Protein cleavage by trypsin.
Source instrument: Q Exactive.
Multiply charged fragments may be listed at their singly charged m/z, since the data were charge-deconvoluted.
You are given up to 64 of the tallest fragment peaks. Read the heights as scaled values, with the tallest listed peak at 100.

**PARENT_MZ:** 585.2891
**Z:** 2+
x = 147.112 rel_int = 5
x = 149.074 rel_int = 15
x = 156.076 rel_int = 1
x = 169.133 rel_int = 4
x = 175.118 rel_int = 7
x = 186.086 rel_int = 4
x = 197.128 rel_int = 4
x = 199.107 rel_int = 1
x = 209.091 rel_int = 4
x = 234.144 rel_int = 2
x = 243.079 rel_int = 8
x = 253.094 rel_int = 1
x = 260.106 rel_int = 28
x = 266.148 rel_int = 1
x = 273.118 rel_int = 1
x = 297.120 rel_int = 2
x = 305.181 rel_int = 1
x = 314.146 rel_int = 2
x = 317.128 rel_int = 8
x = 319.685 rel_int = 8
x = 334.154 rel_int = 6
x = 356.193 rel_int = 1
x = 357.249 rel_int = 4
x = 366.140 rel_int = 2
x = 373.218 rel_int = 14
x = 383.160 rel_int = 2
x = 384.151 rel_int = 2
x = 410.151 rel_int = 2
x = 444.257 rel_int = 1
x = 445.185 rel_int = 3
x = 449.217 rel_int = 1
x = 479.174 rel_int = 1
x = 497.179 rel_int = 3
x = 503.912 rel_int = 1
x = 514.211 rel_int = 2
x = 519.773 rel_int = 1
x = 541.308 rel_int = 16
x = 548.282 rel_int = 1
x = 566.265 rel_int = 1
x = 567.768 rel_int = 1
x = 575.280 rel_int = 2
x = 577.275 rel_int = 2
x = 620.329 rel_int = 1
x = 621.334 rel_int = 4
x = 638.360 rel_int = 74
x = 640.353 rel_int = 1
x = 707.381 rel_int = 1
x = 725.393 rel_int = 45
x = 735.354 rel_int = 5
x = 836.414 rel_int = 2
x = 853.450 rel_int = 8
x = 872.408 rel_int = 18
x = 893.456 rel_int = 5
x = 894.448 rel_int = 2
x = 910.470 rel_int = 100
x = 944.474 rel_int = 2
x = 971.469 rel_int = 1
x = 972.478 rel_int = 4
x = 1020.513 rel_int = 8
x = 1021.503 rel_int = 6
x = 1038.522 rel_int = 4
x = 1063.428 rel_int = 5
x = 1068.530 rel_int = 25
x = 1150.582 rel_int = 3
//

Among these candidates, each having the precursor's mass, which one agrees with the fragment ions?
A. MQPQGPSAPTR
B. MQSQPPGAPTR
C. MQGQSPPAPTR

C
Matched b and y fragment ions: 8 for A, 7 for B and 14 for C.

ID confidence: 0.99
Fragment ions: 175.12: y_1, 186.09: int(QG), 199.11: int(PT), 243.08: b_2-NH3, 260.11: b_2, 266.15: int(PPA), 273.12: int(GQS), 314.15: int(QGQ), 317.13: b_3, 319.69: y_6²⁺, 356.19: y_3-NH3, 373.22: y_3, 444.26: y_4, 445.19: b_4, 514.21: b_5-H2O, 519.77: y_10²⁺, 541.31: y_5, 621.33: y_6-NH3, 638.36: y_6, 707.38: y_7-H2O, 725.39: y_7, 853.45: y_8, 910.47: y_9, 1020.51: y_10-H2O, 1021.50: y_10-NH3, 1038.52: y_10